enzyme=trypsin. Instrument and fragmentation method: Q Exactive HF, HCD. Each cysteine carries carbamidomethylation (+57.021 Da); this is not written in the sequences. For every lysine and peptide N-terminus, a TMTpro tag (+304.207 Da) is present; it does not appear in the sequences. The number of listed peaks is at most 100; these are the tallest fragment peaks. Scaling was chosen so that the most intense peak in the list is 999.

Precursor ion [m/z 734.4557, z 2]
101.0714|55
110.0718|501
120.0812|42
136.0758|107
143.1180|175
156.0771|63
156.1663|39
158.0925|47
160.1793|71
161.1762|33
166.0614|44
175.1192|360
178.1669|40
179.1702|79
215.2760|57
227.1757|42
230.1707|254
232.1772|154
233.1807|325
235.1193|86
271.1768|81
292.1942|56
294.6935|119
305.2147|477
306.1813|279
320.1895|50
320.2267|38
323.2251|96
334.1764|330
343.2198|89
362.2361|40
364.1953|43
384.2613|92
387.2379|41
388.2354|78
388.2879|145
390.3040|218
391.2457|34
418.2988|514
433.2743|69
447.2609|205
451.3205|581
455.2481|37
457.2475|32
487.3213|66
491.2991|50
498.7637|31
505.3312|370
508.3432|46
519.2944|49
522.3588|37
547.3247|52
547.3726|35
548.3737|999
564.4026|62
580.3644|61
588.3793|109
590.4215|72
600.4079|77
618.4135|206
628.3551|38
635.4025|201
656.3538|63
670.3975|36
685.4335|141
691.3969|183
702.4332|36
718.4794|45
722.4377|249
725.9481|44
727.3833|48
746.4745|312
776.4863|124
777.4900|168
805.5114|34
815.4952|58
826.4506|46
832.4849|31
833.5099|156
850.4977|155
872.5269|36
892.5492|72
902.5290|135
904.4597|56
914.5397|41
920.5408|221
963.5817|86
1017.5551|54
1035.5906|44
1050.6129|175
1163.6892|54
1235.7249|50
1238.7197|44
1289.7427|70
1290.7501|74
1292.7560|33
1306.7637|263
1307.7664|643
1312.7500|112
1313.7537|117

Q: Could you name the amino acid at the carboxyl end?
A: Lysine, K.

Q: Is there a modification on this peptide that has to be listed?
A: No, nothing to report.

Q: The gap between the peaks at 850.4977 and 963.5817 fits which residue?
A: The spacing of 113.0840 matches leucine or isoleucine (L/I), whose residue mass is 113.0841.

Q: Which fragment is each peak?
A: 451.3205 is y1; 548.3737 is y2; 635.4025 is y3; 722.4377 is y4; 850.4977 is y5; 963.5817 is y6; 1050.6129 is y7; 418.2988 is b1; 505.3312 is b2; 618.4135 is b3; 746.4745 is b4; 833.5099 is b5; 920.5408 is b6; 832.4849 is y5-H2O; 487.3213 is b2-H2O; 600.4079 is b3-H2O; 815.4952 is b5-H2O; 902.5290 is b6-H2O; 390.3040 is a1; 590.4215 is a3; 718.4794 is a4; 805.5114 is a5; 892.5492 is a6; 725.9481 is precursor-NH3^2+; 101.0714 is imm. Q; 305.2147 is whole tag

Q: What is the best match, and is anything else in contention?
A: LSIQSSPK (confidence 0.99)

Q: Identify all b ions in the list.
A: b1, b2, b3, b4, b5 and b6.

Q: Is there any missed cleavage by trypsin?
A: No site was missed.